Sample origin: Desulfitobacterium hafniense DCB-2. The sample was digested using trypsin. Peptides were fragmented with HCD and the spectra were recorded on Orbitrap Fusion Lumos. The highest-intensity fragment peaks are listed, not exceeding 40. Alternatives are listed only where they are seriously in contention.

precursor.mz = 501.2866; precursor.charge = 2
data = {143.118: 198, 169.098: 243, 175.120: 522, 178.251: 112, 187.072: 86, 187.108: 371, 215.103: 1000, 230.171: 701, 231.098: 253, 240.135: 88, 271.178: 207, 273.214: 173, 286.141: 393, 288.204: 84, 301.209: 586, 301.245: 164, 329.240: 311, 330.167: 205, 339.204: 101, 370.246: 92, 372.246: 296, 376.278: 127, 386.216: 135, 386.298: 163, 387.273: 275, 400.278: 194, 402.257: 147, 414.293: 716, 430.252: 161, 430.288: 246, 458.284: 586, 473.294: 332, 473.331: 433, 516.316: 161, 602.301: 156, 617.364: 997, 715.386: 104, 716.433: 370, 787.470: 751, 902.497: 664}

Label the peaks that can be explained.
| m/z | ion |
|---|---|
| 175.12 | y1 |
| 288.20 | y2 |
| 387.27 | y3 |
| 516.32 | y4 |
| 617.36 | y5 |
| 716.43 | y6 |
| 787.47 | y7 |
| 902.50 | y8 |
| 215.10 | b2 |
| 286.14 | b3 |
| 271.18 | y2-NH3 |
| 370.25 | y3-NH3 |
| 187.11 | a2 |
| 187.07 | internal-DA |
| 231.10 | internal-TE |
| 330.17 | internal-VTE |

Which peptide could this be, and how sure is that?
VDAVTEVLR
Estimated probability: 99%

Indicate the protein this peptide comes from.
Chemotaxis protein CheW (Dhaf_4154, B8FTS0), residues 89 to 97.

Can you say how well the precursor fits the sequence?
Referenced to the computed m/z of 501.2849, the error is +3.3 ppm.